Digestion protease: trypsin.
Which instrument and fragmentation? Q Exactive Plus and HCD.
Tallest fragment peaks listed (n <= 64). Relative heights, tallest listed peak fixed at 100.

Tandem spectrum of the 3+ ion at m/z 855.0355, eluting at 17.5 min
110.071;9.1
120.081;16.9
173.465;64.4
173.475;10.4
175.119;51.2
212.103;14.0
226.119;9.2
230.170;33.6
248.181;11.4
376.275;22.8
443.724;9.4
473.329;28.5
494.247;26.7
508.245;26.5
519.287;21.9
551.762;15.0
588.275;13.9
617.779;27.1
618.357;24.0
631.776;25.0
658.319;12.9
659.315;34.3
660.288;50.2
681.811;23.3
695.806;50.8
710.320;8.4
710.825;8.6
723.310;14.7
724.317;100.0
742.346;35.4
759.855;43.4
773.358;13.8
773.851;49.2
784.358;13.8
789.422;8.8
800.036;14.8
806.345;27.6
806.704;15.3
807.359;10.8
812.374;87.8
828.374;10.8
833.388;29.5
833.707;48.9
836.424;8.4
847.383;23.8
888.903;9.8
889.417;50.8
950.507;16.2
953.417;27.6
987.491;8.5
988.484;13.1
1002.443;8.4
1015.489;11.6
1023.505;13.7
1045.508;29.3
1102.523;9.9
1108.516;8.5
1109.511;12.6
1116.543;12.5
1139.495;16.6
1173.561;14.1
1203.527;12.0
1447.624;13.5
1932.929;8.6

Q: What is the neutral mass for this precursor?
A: In daltons, 2562.085, from (m/z − 1.00728) × 3.

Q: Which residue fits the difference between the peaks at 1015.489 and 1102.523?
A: The peaks are 87.034 apart, matching serine (S) with residue mass 87.032.

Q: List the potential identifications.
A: [TMT6plex]-REC[Carbamidomethyl]PNESC[Carbamidomethyl]GAGVFM[Oxidation]ASM[Oxidation]QDR
Certainty: near certain, 99%

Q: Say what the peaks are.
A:
mz,ion
120.08,Imm-F
175.12,y1
230.17,cleaved tag
443.72,b5^2
508.25,b6^2
551.76,b7^2
588.28,y5-CH4SO
631.78,b8^2
658.32,b3-NH3
659.32,y6-CH4SO
660.29,b9^2
695.81,b10^2
723.31,y6
724.32,b11^2
773.85,b12^2
806.35,y7-CH4SO
833.71,p-CH4SO^3
847.38,b13^2
953.42,y8-CH4SO
987.49,a6
1015.49,b6
1102.52,b7
1109.51,y10-CH4SO
1447.62,b11

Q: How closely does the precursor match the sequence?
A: The m/z should be 855.0380 in theory, so the error is -3.0 ppm.

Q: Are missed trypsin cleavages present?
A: 1 altogether: after R1.

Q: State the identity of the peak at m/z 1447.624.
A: The peak at m/z 1447.624 belongs to b11, i.e. the first 11 residues (RECPNESCGAG), charge 1+.